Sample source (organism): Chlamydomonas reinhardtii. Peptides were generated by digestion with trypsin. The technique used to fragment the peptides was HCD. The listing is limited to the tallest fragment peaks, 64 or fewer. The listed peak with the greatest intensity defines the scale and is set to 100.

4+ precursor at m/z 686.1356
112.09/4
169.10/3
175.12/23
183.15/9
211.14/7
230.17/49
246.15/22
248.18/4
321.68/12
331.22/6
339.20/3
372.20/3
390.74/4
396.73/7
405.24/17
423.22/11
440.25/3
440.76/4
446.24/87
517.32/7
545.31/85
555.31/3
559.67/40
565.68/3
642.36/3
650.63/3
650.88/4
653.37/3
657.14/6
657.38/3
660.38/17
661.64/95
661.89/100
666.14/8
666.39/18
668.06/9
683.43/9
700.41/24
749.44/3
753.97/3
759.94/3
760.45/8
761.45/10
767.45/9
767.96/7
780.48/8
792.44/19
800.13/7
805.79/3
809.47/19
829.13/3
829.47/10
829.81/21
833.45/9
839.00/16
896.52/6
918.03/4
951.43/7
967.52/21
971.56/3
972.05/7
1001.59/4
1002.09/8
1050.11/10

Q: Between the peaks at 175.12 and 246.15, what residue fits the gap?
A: Observed 71.03, residue mass 71.04, matched to alanine (A).

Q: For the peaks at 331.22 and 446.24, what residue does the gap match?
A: For a gap of 115.02, the match is aspartate (D), with residue mass 115.03.

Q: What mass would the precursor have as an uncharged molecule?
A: 2740.513 Da, which is the difference m/z − 1.00728 multiplied by 4.

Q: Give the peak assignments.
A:
112.09: imm R-NH3
169.10: int AP
175.12: y1
183.15: int PL-CO
211.14: int PL
230.17: tag ion
246.15: y2
331.22: b1
339.20: int PLQ
372.20: y4-H3PO4
405.24: y8-H3PO4(2+)
423.22: int PPLD
440.25: int PLQT
440.76: y9-H3PO4(2+)
446.24: b2
517.32: a3
545.31: b3
555.31: y11-H3PO4(2+)
642.36: b4
660.38: y13-H3PO4(2+)
661.64: prec-H3PO4(4+)
661.89: prec-H3PO4(4+) isotope
683.43: int PLDK[+229.1629]
767.96: b10(2+)
780.48: int PPLDK[+229.1629]
809.47: y8-H3PO4
839.00: y14-H3PO4(2+)
896.52: y15-H3PO4(2+)
918.03: b13(2+)
967.52: b7
1001.59: y17-H3PO4(2+)
1002.09: y17-H3PO4(2+) isotope
1050.11: b16-NH3(2+)

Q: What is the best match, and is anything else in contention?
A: [+229.1629]-TDVPPLDK[+229.1629]PLQTAPALRGS[+79.9663]AR (confidence 0.99)

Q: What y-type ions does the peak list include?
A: y1 and y2.